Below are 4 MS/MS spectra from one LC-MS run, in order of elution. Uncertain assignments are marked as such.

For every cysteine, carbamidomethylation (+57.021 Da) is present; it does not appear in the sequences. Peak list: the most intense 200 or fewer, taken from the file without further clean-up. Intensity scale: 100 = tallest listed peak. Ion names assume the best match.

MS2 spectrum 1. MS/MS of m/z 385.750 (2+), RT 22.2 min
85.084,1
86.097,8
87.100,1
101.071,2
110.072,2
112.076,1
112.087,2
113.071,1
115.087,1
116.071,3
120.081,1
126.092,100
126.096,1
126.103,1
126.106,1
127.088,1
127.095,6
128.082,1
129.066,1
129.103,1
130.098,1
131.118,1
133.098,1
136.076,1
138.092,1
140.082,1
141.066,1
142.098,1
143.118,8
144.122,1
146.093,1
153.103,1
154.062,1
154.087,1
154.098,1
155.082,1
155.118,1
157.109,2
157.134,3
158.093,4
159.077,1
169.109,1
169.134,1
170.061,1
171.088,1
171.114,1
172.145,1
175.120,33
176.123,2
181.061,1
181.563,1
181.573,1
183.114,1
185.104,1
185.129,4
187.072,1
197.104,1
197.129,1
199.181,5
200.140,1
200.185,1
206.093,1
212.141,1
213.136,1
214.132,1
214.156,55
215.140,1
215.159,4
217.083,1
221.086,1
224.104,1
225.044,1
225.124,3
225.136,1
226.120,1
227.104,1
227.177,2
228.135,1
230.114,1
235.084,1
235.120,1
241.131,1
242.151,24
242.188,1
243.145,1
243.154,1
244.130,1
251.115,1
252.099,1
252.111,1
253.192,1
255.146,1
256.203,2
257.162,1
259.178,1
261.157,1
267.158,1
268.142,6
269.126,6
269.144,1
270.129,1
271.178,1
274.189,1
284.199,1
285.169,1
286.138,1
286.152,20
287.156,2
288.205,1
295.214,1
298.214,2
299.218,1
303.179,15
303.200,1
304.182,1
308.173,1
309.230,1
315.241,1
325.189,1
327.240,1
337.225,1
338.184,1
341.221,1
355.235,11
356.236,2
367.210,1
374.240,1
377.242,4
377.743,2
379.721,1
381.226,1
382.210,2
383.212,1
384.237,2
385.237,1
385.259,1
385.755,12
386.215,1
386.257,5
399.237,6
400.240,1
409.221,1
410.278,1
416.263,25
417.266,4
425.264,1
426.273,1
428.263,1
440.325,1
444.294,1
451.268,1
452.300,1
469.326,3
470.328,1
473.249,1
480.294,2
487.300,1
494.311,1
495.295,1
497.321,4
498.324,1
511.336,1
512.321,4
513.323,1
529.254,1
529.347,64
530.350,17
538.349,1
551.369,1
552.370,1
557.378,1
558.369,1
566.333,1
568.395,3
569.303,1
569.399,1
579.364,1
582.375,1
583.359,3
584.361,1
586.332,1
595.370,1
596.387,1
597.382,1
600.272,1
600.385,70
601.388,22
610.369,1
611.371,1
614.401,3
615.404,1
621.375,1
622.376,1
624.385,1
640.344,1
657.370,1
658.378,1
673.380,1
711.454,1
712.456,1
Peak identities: y1 (175.120) | y2 (274.189) | y4 (416.263) | y5 (529.347) | y6 (600.385) | b2 (242.151) | b3 (355.235) | b4 (426.273) | y1-H2O (157.109) | y1-NH3 (158.093) | y2-NH3 (257.162) | y4-NH3 (399.237) | y5-NH3 (512.321) | y6-NH3 (583.359) | b2-NH3 (225.124) | b3-H2O (337.225) | a1 (143.118) | a2 (214.156) | a3 (327.240) | internal AL-CO (157.134) | internal AV (171.114) | internal AL (185.129) | imm. L/I (86.097) | imm. R-NH3 (112.087) | imm. K(ac)-NH3 (126.092) | imm. L/I isotope (87.100) | a1 isotope (144.122) | y1 isotope (176.123) | a2 isotope (215.159) | b2 isotope (243.154) | b3 isotope (356.236) | y4-NH3 isotope (400.240) | y4 isotope (417.266) | y5-NH3 isotope (513.323) | y5 isotope (530.350) | y6-NH3 isotope (584.361) | y6 isotope (601.388)
Ranking: {"K[Acetyl]ALAAVR": "75%"}

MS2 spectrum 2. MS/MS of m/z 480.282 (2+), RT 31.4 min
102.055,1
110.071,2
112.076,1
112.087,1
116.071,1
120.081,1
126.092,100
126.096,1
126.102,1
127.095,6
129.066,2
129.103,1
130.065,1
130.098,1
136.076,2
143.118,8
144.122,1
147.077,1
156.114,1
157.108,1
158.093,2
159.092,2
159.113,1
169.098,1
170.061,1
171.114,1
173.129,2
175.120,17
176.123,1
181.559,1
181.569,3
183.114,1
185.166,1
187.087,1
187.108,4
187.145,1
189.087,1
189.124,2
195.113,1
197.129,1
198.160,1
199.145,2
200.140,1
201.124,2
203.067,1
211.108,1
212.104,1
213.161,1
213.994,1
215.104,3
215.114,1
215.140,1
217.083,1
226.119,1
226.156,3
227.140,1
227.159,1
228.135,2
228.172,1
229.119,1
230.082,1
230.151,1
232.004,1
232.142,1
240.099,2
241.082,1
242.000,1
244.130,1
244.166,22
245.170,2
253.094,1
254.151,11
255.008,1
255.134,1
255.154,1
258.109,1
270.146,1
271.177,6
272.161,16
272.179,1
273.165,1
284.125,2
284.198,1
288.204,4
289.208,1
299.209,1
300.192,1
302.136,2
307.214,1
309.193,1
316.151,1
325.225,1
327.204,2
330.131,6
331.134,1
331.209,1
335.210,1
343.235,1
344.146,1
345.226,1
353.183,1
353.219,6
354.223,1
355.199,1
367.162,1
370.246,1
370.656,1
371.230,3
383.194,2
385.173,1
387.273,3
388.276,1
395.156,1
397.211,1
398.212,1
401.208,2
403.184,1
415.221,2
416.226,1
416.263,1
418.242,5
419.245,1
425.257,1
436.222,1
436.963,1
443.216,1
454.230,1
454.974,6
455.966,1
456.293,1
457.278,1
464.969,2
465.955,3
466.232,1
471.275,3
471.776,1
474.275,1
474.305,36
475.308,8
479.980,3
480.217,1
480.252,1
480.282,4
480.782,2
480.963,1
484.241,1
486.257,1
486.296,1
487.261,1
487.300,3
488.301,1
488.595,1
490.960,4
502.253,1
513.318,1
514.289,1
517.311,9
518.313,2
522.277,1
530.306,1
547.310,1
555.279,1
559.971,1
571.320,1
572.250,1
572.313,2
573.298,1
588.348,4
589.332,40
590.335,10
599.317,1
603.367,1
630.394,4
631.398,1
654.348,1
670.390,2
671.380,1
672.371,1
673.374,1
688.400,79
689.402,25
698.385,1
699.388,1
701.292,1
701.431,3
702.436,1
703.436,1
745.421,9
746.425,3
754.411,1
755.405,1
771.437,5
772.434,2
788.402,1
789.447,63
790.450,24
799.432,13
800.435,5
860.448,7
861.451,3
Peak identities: y1 (175.120) | y2 (288.204) | y3 (387.273) | y4 (474.305) | y5 (589.332) | y6 (688.400) | y7 (789.447) | b2 (272.161) | b3 (371.230) | b4 (486.257) | y1-H2O (157.108) | y1-NH3 (158.093) | y2-NH3 (271.177) | y3-NH3 (370.246) | y4-H2O (456.293) | y4-NH3 (457.278) | y5-H2O (571.320) | y6-H2O (670.390) | y6-NH3 (671.380) | y7-H2O (771.437) | b2-H2O (254.151) | b2-NH3 (255.134) | b3-H2O (353.219) | b5-H2O (555.279) | b6-H2O (654.348) | a1 (143.118) | a2 (244.166) | a3 (343.235) | parent-H2O++ (471.275) | parent++ (480.282) | internal SV-CO (159.113) | internal SV-H2O (169.098) | internal TV-CO (173.129) | internal TV-H2O (183.114) | internal VI-CO (185.166) | internal SV (187.108) | internal TV (201.124) | internal DS (203.067) | internal VI (213.161) | internal VD (215.104) | internal VDS-H2O (284.125) | internal SVI (300.192) | internal VDS (302.136) | internal TVD (316.151) | internal TVDS (403.184) | internal DSVI (415.221) | imm. R-NH3 (112.087) | imm. K(ac)-NH3 (126.092) | imm. K(ac)-NH3 isotope (127.095) | a1 isotope (144.122) | y1 isotope (176.123) | a2 isotope (245.170) | b2-H2O isotope (255.154) | y2-NH3 isotope (272.179) | b2 isotope (273.165) | y2 isotope (289.208) | b3-H2O isotope (354.223) | y3 isotope (388.276) | internal DSVI isotope (416.226) | parent-H2O++ isotope (471.776) | y4 isotope (475.308) | parent++ isotope (480.782) | b4 isotope (487.261) | y5 isotope (590.335) | y6 isotope (689.402) | y7-H2O isotope (772.434) | y7 isotope (790.450)
Ranking: {"K[Acetyl]TVDSVIR": "99%"}
Calculated monoisotopic mass: 958.5447 Da
Matched intensity: 75%
Organism: Saccharomyces cerevisiae

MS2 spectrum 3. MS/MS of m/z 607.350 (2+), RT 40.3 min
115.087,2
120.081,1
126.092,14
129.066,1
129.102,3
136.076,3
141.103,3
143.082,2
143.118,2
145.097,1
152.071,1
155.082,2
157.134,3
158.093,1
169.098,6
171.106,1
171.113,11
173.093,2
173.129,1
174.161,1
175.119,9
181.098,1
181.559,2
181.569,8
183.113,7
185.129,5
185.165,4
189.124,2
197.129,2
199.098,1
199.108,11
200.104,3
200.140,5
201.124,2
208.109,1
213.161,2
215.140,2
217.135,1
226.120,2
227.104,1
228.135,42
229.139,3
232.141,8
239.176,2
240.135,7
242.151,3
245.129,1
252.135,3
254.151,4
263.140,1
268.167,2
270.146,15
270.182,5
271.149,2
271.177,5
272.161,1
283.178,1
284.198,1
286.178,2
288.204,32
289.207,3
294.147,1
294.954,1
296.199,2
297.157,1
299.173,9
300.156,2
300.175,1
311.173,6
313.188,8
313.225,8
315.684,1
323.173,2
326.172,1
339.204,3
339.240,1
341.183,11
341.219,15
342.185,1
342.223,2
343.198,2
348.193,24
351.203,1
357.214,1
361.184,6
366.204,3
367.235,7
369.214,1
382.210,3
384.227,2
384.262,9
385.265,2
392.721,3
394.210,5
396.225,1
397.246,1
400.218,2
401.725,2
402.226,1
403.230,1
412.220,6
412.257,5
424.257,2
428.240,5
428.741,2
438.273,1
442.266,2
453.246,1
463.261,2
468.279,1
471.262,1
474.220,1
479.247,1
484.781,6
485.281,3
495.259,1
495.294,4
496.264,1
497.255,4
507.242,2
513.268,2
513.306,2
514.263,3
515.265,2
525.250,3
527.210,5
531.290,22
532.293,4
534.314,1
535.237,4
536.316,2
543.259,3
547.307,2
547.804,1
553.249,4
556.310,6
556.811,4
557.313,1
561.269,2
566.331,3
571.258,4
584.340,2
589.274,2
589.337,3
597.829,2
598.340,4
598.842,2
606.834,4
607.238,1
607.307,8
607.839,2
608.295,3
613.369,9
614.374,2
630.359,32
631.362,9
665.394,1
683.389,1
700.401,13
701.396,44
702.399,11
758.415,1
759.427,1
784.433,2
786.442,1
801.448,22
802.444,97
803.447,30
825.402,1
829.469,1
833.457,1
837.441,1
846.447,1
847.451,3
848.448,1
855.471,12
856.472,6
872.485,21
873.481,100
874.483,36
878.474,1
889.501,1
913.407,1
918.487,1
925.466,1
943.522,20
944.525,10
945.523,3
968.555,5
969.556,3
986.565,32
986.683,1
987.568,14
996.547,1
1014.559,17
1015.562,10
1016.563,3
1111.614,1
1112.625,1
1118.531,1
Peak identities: y1 (175.119) | y2 (232.141) | y3 (361.184) | y4 (531.290) | y5 (630.359) | y6 (701.396) | y6++ (351.203) | y7 (802.444) | y7++ (401.725) | y8 (873.481) | y9 (986.565) | b2 (129.066) | b3 (228.135) | b4 (341.219) | b5 (412.257) | b6 (513.306) | b7 (584.340) | y1-NH3 (158.093) | y4-NH3 (514.263) | y6-H2O (683.389) | y7-H2O (784.433) | y7-H2O++ (392.721) | y8-H2O (855.471) | y8-H2O++ (428.240) | y9-H2O (968.555) | y9-H2O++ (484.781) | y10-H2O++ (534.314) | b6-H2O (495.294) | b7-H2O (566.331) | b8-H2O (665.394) | a3 (200.140) | a4 (313.225) | a5 (384.262) | parent-H2O++ (598.340) | internal AT-CO (145.097) | internal AT-H2O (155.082) | internal LA-CO (157.134) | internal AV (171.113) | internal AT (173.093) | internal LA (185.129) | internal VL-CO (185.165) | internal VL (213.161) | internal TAV-H2O (254.151) | internal LAT-H2O (268.167) | internal VK[Acetyl] (270.182) | internal TAV (272.161) | internal VLA (284.198) | internal LAT (286.178) | internal K[Acetyl]E (300.156) | internal ATAV (343.198) | internal LATA (357.214) | internal TAVK[Acetyl] (442.266) | imm. K(ac)-NH3 (126.092) | imm. K(ac) (143.118) | b3 isotope (229.139) | b4 isotope (342.223) | a5 isotope (385.265) | y7++ isotope (402.226) | y8-H2O++ isotope (428.741) | y9-H2O++ isotope (485.281) | y4 isotope (532.293) | parent-H2O++ isotope (598.842) | y5 isotope (631.362) | y6 isotope (702.399) | y7 isotope (803.447) | y8-H2O isotope (856.472) | y8 isotope (874.483) | y9-H2O isotope (969.556) | y9 isotope (987.568)
Ranking: {"AGVLATAVK[Acetyl]EGR": "99%"}
Calculated monoisotopic mass: 1212.6826 Da
Matched intensity: 58%
Organism: Saccharomyces cerevisiae
Further peaks fit a co-eluting peptide: TPAAATSPIDIR, charge 2, m/z 606.83; its peaks: b2 (199.108) | b3 (270.146) | y2 (288.204) | b4 (341.183) | y3 (403.230) | b5 (412.220) | b6 (513.268) | y5 (613.369) | y6 (700.401) | y7 (801.448) | y8 (872.485) | b10 (925.466) | y9 (943.522) | y10 (1014.559) | y11 (1111.614)

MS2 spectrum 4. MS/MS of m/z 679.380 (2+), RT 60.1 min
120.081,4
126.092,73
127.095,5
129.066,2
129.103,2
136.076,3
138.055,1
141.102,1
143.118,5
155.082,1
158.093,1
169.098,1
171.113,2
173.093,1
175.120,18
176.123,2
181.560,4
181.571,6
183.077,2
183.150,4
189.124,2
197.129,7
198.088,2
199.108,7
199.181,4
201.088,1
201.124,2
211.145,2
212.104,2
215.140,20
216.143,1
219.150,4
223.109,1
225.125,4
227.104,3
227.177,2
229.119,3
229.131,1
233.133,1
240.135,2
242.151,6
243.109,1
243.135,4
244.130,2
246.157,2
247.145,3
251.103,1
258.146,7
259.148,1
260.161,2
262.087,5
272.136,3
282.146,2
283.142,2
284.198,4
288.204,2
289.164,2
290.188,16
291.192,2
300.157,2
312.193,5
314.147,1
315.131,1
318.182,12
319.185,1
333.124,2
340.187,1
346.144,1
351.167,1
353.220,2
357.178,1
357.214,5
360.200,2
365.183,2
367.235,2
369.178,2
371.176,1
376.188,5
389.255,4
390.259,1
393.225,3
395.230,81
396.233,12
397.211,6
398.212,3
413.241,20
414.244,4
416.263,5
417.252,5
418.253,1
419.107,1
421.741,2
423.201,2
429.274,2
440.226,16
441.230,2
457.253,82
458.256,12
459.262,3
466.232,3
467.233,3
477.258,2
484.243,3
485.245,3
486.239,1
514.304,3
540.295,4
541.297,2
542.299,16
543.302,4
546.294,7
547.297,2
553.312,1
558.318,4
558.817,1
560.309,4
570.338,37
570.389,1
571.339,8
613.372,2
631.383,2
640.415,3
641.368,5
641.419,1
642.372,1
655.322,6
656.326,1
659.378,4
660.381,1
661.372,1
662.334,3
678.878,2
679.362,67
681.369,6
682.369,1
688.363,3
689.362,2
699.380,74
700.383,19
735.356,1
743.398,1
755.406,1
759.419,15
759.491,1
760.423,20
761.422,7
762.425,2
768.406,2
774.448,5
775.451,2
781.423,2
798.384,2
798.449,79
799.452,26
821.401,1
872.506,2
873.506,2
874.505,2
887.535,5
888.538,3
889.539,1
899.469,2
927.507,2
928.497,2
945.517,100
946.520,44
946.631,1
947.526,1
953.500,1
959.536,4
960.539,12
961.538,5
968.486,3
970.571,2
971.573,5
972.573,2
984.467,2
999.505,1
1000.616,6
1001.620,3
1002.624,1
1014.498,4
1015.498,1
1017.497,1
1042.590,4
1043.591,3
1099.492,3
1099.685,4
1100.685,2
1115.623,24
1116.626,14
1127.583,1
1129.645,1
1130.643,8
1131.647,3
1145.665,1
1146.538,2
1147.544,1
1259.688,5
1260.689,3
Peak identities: y1 (175.120) | y2 (289.164) | y3 (360.200) | y4 (457.253) | y5 (570.338) | y6 (699.380) | y7 (798.449) | y8 (945.517) | y9 (1115.623) | y9++ (558.318) | b2 (243.135) | b3 (413.241) | b4 (560.309) | b5 (659.378) | y1-NH3 (158.093) | y2-NH3 (272.136) | y4-NH3 (440.226) | y5-NH3 (553.312) | y6-H2O (681.369) | y7-NH3 (781.423) | y8-H2O (927.507) | y8-NH3 (928.497) | b2-H2O (225.125) | b3-H2O (395.230) | b4-H2O (542.299) | b5-H2O (641.368) | a2 (215.140) | a5 (631.383) | internal PA-CO (141.102) | internal PA (169.098) | internal IP-CO (183.150) | internal VE-CO (201.124) | internal IP (211.145) | internal FV-CO (219.150) | internal VE (229.119) | internal FV (247.145) | internal PAN (283.142) | internal IK[Acetyl] (284.198) | internal K[Acetyl]F-CO (290.188) | internal K[Acetyl]F (318.182) | internal EIP (340.187) | internal FVE (376.188) | internal K[Acetyl]FV (417.252) | internal K[Acetyl]FVE (546.294) | imm. F (120.081) | imm. K(ac)-NH3 (126.092) | imm. K(ac) (143.118) | imm. K(ac)-NH3 isotope (127.095) | y1 isotope (176.123) | a2 isotope (216.143) | internal K[Acetyl]F-CO isotope (291.192) | internal K[Acetyl]F isotope (319.185) | b3-H2O isotope (396.233) | b3 isotope (414.244) | internal K[Acetyl]FV isotope (418.253) | y4-NH3 isotope (441.230) | y4 isotope (458.256) | y4 2nd isotope (459.262) | b4-H2O isotope (543.302) | internal K[Acetyl]FVE isotope (547.297) | y9++ isotope (558.817) | y5 isotope (571.339) | b5-H2O isotope (642.372) | b5 isotope (660.381) | y6-H2O isotope (682.369) | y6 isotope (700.383) | y7 isotope (799.452) | y8 isotope (946.520) | y8 2nd isotope (947.526) | y9 isotope (1116.626)
Ranking: {"EIK[Acetyl]FVEIPANR": "99%"}
Calculated monoisotopic mass: 1356.7402 Da
Matched intensity: 68%
Organism: Saccharomyces cerevisiae

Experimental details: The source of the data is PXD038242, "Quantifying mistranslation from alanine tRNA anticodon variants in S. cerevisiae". The sample is from Saccharomyces cerevisiae. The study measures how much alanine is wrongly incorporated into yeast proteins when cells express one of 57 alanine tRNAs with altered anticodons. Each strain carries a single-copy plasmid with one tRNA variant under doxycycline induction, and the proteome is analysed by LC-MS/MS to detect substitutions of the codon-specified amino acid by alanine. Sample details: material: cells; medium: medium lacking leucine and uracil. Digestion protease: trypsin. Acquisition details: instrument Orbitrap Eclipse, fragmentation HCD.